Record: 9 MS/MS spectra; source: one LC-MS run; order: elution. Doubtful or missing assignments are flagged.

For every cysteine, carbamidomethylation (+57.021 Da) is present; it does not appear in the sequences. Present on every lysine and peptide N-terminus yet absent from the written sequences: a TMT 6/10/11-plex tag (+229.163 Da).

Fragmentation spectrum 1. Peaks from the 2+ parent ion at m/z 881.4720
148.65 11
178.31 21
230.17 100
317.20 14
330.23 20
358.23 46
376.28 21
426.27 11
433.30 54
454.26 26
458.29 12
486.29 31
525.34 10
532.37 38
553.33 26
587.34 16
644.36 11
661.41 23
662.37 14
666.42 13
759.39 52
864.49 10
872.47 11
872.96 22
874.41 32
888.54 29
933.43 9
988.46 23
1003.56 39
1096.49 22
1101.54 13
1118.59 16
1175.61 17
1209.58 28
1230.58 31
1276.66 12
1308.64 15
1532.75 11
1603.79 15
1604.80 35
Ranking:
1. QQTGN[+0.9840]DNIEVGK	99%
Mods: deamidation on N5; Elemental formula: C68[13C]8H126N18[15N]2O27; Backbone bonds with an ion: 11 of 11; Order not fixed by the main ion series: none
Ion assignments:
m/z 376.28: y1
m/z 433.30: y2
m/z 532.37: y3
m/z 661.41: y4
m/z 888.54: y6
m/z 1003.56: y7
m/z 1118.59: y8
m/z 1175.61: y9
m/z 1276.66: y10
m/z 358.23: b1
m/z 486.29: b2
m/z 587.34: b3
m/z 644.36: b4
m/z 759.39: b5
m/z 874.41: b6
m/z 988.46: b7
m/z 1101.54: b8
m/z 1230.58: b9
m/z 330.23: a1
m/z 458.29: a2
m/z 872.47: prec-18(2+)
m/z 872.96: prec-17(2+)
m/z 230.17: tag ion

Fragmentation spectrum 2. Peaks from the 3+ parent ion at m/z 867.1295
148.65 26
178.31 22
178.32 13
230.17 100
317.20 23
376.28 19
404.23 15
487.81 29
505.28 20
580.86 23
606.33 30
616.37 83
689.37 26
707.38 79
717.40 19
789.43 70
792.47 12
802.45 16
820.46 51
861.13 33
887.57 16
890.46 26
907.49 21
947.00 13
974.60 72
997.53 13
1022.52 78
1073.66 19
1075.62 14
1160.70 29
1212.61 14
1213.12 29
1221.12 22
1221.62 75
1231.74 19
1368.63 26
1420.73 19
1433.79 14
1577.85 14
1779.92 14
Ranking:
1. SSTTTISDGSSDASVSD[-18.0106]GKK	85%
Mods: dehydration on D17; Elemental formula: C99[13C]12H186N25[15N]3O42; Backbone bonds with an ion: 15 of 19; Order not fixed by the main ion series: G9-S10, S11-D12, D17-K19
Ion assignments:
m/z 376.28: y1
m/z 887.57: y4
m/z 974.60: y5
m/z 487.81: y5(2+)
m/z 1073.66: y6
m/z 1160.70: y7
m/z 580.86: y7(2+)
m/z 1231.74: y8
m/z 616.37: y8(2+)
m/z 1433.79: y10
m/z 717.40: y10(2+)
m/z 1577.85: y12
m/z 789.43: y12(2+)
m/z 1779.92: y14
m/z 890.46: y14(2+)
m/z 947.00: y15(2+)
m/z 997.53: y16(2+)
m/z 317.20: b1
m/z 404.23: b2
m/z 505.28: b3
m/z 606.33: b4
m/z 707.38: b5
m/z 820.46: b6
m/z 907.49: b7
m/z 1022.52: b8
m/z 1368.63: b12
m/z 689.37: b5-18
m/z 802.45: b6-18
m/z 792.47: a6
m/z 861.13: prec-18(3+)
m/z 230.17: tag ion

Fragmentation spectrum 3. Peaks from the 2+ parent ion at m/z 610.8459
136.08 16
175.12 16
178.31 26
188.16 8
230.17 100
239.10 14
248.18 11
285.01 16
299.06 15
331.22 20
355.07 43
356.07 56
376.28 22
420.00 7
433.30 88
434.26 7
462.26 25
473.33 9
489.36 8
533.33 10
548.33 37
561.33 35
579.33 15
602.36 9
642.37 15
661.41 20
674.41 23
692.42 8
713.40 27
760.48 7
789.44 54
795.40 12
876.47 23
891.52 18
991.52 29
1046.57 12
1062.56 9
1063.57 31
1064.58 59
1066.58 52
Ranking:
1. PVSEAYLGR	80%
Ion assignments:
m/z 175.12: y1
m/z 579.33: y5
m/z 795.40: y7
m/z 642.37: b4
m/z 713.40: b5
m/z 876.47: b6
m/z 1046.57: b8
m/z 136.08: imm(Y)
m/z 230.17: tag ion

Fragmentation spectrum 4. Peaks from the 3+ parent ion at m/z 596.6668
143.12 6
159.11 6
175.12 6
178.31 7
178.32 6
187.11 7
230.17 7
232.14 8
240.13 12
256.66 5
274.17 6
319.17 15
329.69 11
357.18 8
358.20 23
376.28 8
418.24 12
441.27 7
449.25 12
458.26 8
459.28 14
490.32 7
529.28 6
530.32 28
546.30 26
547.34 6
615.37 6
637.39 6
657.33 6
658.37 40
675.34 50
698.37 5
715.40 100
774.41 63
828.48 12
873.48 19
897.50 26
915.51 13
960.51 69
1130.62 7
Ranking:
1. AASAQGISVVEQVSGR	99%
Mods: only the fixed ones; Elemental formula: C72[13C]4H131N22[15N]O26; Backbone bonds with an ion: 13 of 15; Termini: one end was not made by the enzyme; Order not fixed by the main ion series: A1-S3
Ion assignments:
m/z 175.12: y1
m/z 232.14: y2
m/z 319.17: y3
m/z 418.24: y4
m/z 546.30: y5
m/z 675.34: y6
m/z 774.41: y7
m/z 873.48: y8
m/z 960.51: y9
m/z 1130.62: y11
m/z 459.28: b3
m/z 530.32: b4
m/z 658.37: b5
m/z 715.40: b6
m/z 828.48: b7
m/z 915.51: b8
m/z 529.28: y5-17
m/z 657.33: y6-18
m/z 441.27: b3-18
m/z 698.37: b6-17
m/z 897.50: b8-18
m/z 159.11: internal SV-28
m/z 187.11: internal SV
m/z 357.18: internal VEQ
m/z 230.17: tag ion

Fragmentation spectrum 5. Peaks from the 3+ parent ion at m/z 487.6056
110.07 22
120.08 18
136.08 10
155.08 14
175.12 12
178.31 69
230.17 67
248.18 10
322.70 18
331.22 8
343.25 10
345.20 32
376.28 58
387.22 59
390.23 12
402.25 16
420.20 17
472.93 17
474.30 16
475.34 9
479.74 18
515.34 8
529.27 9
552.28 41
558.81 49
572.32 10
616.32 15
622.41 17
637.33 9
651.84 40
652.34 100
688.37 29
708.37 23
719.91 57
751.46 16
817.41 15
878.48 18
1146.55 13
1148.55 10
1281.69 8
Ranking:
1. DLTEEFVK, carrying a sodium ion in place of a proton (+21.982 Da) at an undetermined site	90%
Ion assignments:
m/z 376.28: y1
m/z 475.34: y2
m/z 622.41: y3
m/z 387.22: y4(2+)
m/z 558.81: y7(2+)
m/z 345.20: b1
m/z 688.37: b4
m/z 120.08: imm(F)
m/z 230.17: tag ion

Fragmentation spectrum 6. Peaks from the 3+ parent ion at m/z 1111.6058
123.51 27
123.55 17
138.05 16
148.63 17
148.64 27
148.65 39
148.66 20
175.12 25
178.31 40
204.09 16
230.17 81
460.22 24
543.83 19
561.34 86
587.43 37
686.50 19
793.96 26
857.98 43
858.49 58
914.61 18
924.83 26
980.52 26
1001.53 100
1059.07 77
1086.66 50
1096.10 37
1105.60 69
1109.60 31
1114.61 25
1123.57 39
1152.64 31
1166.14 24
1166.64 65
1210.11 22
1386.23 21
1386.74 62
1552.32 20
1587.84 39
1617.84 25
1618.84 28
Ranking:
1. KVVEGDSAEEDENKLPVEDIVSSR isolated at M+1	90%
Mods: only the fixed ones; Elemental formula: C134[13C]12H242N33[15N]3O51; Backbone bonds with an ion: 9 of 23; Order not fixed by the main ion series: V3-E4, G5-D6, S7-D11, E12-K14, P16-D19, I20-S23
Ion assignments:
m/z 175.12: y1
m/z 561.34: y5
m/z 1001.53: y9
m/z 1114.61: y10
m/z 857.98: y13(2+)
m/z 1123.57: y18(2+)
m/z 587.43: b1
m/z 686.50: b2
m/z 914.61: b4
m/z 1086.66: b6
m/z 543.83: b6(2+)
m/z 1617.84: b11
m/z 1109.60: b14(2+)
m/z 1166.14: b15(2+)
m/z 1386.23: b19(2+)
m/z 1105.60: prec-17(3+)
m/z 230.17: tag ion
m/z 858.49: y13(2+) M+1
m/z 1166.64: b15(2+) M+1
m/z 1386.74: b19(2+) M+1
m/z 1618.84: b11 M+1

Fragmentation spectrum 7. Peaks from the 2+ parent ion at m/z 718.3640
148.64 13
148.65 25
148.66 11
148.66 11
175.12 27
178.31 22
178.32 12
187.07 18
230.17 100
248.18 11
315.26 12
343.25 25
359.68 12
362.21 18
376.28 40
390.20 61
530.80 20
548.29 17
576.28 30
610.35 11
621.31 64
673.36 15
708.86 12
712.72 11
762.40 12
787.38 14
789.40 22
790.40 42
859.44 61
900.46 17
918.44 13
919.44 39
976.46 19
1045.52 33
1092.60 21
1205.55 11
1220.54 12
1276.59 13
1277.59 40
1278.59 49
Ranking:
1. CWPGGLCLSR isolated at M+1	99%
Mods: only the fixed ones; Elemental formula: C59[13C]4H100N17[15N]O16S2; Backbone bonds with an ion: 5 of 9; Order not fixed by the main ion series: P3-G5, C7-S9
Ion assignments:
m/z 175.12: y1
m/z 859.44: y8
m/z 1045.52: y9
m/z 390.20: b1
m/z 576.28: b2
m/z 787.38: b5
m/z 900.46: b6
m/z 362.21: a1
m/z 548.29: a2
m/z 708.86: prec-18(2+)
m/z 230.17: tag ion

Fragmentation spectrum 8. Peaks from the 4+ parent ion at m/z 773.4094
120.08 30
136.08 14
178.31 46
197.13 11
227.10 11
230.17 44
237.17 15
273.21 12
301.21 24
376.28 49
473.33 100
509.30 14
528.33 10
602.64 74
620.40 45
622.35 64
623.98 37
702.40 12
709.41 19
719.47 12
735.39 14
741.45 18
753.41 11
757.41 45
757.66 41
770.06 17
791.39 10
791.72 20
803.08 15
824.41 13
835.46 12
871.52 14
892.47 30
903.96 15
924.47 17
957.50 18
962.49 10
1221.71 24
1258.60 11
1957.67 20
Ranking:
1. APMIDNP[+15.9949]EFKDDPELYVFPK plus a sodium ion in place of a proton (+21.982 Da), site not determined	30%
2. APM[+15.9949]IDNPEFKDDPELYVFPK + a sodium ion in place of a proton (+21.982 Da) (site open)	10%
Ion assignments under the best match:
m/z 376.28: y1
m/z 473.33: y2
m/z 237.17: y2(2+)
m/z 620.40: y3
m/z 719.47: y4
m/z 622.35: y8(2+)
m/z 301.21: b1
m/z 757.41: b5
m/z 924.47: b12(2+)
m/z 273.21: a1
m/z 735.39: internal FKDD
m/z 120.08: imm(F)
m/z 136.08: imm(Y)
m/z 230.17: tag ion

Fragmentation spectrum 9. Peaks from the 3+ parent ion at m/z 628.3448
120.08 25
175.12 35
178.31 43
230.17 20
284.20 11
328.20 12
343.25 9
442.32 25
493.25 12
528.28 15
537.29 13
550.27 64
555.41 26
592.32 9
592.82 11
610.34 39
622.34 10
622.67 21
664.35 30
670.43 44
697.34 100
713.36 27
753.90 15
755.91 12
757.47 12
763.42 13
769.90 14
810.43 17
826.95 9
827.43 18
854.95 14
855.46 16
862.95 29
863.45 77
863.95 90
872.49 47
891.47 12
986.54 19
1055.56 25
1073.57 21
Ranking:
1. FASEVAGVQDLGILGR plus a sodium ion in place of a proton (+21.982 Da), site not determined	40%
Ion assignments:
m/z 175.12: y1
m/z 610.34: y12(2+)
m/z 753.90: y15(2+)
m/z 664.35: b4
m/z 763.42: b5
m/z 891.47: b7
m/z 328.20: y3-17
m/z 622.34: prec-18(3+)
m/z 622.67: prec-17(3+)
m/z 120.08: imm(F)
m/z 230.17: tag ion

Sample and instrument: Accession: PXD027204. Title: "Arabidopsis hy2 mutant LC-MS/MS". The sample was taken from Arabidopsis thaliana. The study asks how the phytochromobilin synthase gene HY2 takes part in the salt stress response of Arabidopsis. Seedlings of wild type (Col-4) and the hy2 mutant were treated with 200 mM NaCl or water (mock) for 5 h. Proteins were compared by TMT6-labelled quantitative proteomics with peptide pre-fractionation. Seedlings lysed in urea/SDS buffer, FASP digestion, TMT6 labelling, offline pre-fractionation on Ultimate 3000, nano-LC-MS/MS on Orbitrap Fusion Lumos with EASY-nLC; Proteome Discoverer 2.1 and Scaffold Q+. Sample details: strain: Col-4; material: seedlings; genotype: wild type; medium: half-strength Murashige and Skoog, 1% sucrose, agar; fraction: 5. Proteins were subjected to digestion with trypsin. The measurements used Orbitrap Fusion Lumos as the mass spectrometer and HCD for fragmentation.